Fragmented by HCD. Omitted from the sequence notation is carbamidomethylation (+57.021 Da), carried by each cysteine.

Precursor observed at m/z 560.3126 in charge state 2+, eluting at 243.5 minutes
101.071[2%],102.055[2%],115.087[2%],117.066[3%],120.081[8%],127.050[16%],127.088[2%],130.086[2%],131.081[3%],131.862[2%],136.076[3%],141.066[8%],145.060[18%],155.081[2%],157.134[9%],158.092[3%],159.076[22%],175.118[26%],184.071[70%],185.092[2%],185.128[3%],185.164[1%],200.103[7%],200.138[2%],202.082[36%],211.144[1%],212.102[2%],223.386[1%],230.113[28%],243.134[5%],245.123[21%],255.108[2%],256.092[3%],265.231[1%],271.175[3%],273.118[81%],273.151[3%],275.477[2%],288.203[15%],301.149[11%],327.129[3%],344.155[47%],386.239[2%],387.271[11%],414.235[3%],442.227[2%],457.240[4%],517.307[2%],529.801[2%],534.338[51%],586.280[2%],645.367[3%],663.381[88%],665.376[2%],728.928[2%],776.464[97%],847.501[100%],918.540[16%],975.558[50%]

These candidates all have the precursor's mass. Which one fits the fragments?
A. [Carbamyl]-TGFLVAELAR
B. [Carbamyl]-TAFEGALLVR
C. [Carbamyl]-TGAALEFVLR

Option: C; peptide: [Carbamyl]-TGAALEFVLR. Totals of matched b and y ions: 6 for A, 4 for B and 15 for C.

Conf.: almost certain
Identified fragments: y1 (175.118); y2 (288.203); y3 (387.271); y4 (534.338); y5 (663.381); y6 (776.464); y7 (847.501); y8 (918.540); y9 (975.558); b1 (145.060); b2 (202.082); b3 (273.118); b4 (344.155); b5 (457.240); b6 (586.280); y1-NH3 (158.092); y2-NH3 (271.175); y4-NH3 (517.307); y5-H2O (645.367); b2-H2O (184.071); b3-H2O (255.108); a1 (117.066); a3 (245.123); int(AL-CO) (157.134); int(AL) (185.128); int(GAA) (200.103); int(LE) (243.134); imm. E (102.055); imm. F (120.081)